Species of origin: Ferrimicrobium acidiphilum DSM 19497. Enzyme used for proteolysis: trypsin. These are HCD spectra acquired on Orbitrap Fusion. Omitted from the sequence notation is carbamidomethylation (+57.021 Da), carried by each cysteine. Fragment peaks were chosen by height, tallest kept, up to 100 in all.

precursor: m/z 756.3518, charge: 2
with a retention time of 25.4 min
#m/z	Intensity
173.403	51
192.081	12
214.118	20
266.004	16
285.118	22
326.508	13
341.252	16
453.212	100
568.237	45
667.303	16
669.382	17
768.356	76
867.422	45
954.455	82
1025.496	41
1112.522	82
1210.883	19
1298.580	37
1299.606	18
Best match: VNGESASVTVDPAHE
Est. probability: 99%
Modifications: none | Molecular formula: C62H98N18O26 | Theoretical neutral mass: 1510.6900 Da | Precursor error: -0.6 ppm | Bonds covered: 10 of 14 | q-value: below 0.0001 | Termini: one end was not made by the enzyme
Assignments: 214.118 [b2]; 285.118 [y2]; 453.212 [y4]; 568.237 [y5]; 667.303 [y6]; 768.356 [y7]; 867.422 [y8]; 954.455 [y9]; 1025.496 [y10]; 1112.522 [y11]; 1298.580 [y13]